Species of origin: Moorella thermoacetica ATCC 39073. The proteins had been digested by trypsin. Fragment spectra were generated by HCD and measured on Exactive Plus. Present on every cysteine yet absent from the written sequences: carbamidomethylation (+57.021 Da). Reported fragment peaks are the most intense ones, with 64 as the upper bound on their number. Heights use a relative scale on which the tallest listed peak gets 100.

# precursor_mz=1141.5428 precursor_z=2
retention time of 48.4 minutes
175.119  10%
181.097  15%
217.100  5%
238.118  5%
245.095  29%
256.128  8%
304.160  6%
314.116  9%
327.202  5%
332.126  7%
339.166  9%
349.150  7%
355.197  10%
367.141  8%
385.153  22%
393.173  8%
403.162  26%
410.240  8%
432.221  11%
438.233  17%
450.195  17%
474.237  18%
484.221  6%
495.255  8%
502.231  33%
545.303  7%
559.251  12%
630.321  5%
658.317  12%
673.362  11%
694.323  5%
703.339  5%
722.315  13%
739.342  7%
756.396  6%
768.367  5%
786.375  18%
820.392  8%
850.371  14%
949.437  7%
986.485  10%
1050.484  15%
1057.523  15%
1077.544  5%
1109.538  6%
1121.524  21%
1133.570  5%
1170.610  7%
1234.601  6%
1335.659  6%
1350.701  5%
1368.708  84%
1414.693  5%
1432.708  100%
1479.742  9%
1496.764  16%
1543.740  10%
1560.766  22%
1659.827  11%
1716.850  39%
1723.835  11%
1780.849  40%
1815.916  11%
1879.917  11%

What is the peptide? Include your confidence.
M(+15.99)PSAVGYQPTLATEM(+15.99)GALQER
How sure: near certain, 99%

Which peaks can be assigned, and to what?
1432.708	y13
1368.708	y13-CH4SO
1780.849	y16
1716.850	y16-CH4SO
502.231	b5
245.095	b2
403.162	b4
1560.766	y14
385.153	b4-H2O
1121.524	y10
474.237	a5
786.375	b8-CH4SO
438.233	b5-CH4SO
1496.764	y14-CH4SO
1050.484	y9
1057.523	y10-CH4SO
181.097	b2-CH4SO
850.371	b8
722.315	b7
658.317	b7-CH4SO
559.251	b6
1659.827	y15-CH4SO
1723.835	y15
673.362	y6
432.221	y3
1879.917	y17
1815.916	y17-CH4SO
1543.740	y14-NH3
986.485	y9-CH4SO
175.119	y1
355.197	internal-PSAV
314.116	b3-H2O
339.166	b4-CH4SO
495.255	b6-CH4SO
820.392	y7
256.128	internal-PSA
332.126	b3
349.150	internal-GYQ
545.303	y4
949.437	y8
1170.610	y11-CH4SO
1234.601	y11
1109.538	p-CH4SO^2
1335.659	y12
756.396	y7-CH4SO
484.221	b5-H2O
304.160	y2
1414.693	y13-H2O
694.323	a7
217.100	a2
238.118	internal-PSA-H2O

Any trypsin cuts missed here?
There are none.

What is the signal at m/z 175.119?
The signal at m/z 175.119 is annotated y1: the last residue (R), charge 1+.